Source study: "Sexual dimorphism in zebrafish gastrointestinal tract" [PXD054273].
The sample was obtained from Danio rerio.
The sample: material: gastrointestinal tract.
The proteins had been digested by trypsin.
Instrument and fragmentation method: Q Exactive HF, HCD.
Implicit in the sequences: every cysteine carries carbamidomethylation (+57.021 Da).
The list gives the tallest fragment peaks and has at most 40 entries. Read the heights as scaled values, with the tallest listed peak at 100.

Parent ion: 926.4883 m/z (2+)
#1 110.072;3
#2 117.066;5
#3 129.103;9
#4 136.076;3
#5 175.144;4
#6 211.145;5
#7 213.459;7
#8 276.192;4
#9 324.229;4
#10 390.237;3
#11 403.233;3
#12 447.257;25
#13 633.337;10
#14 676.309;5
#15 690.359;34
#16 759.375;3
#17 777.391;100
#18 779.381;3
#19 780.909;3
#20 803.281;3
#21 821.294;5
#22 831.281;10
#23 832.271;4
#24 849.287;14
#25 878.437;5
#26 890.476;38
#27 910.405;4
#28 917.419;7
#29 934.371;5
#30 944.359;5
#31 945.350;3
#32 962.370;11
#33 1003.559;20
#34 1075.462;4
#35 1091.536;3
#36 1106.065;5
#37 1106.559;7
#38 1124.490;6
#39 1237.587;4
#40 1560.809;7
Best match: KYPLLIDVYAGPCSQK, 0.90
Chemical formula: C85H134N20O24S | Calculated monoisotopic mass: 1850.9601 Da | Mass error: +1.1 ppm | Protein match: Acta1 protein (dpp4, B5DDZ4) | Location: 520-535 | Residues whose order the peaks leave open: K1-Y2, P3-L5, I6-V8, Y9-A10, G11-K16
Ions assigned: 676.309 is y6, 910.405 is y8, 1237.587 is y11, 1560.809 is y14, 780.909 is y14^2+, 129.103 is y1-18, 136.076 is imm(Y)